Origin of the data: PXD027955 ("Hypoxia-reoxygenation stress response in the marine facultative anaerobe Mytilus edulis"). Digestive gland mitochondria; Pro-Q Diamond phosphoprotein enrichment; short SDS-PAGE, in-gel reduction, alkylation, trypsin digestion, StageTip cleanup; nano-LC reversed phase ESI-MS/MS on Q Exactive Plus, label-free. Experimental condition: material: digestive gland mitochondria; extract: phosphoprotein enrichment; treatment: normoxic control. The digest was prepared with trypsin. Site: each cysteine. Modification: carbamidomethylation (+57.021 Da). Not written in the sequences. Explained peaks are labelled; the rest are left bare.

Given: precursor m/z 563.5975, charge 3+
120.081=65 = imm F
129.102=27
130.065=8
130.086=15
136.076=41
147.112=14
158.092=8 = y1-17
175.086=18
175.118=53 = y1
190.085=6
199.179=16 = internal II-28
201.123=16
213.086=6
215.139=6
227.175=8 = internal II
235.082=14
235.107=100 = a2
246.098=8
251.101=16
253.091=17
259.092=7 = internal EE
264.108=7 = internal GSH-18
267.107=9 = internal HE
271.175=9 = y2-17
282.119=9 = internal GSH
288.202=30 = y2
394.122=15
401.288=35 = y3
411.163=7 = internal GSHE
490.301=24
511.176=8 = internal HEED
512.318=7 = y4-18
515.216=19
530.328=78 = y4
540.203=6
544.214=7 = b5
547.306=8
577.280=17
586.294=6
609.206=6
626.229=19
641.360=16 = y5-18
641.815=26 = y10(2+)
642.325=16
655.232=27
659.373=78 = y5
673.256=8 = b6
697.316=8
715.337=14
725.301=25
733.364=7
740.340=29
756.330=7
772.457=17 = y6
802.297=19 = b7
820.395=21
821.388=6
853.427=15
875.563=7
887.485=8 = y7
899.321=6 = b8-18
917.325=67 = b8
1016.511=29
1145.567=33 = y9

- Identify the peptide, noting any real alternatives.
  1. DFGSHEEDIEEIIR (99%)
Likely co-fragmented peptide: DNGMHAVIIYDDLSK (3+, m/z 564.28): 147.11 y1, 577.28 y5, 626.23 b6, 725.30 b7, 740.34 y6, 853.43 y7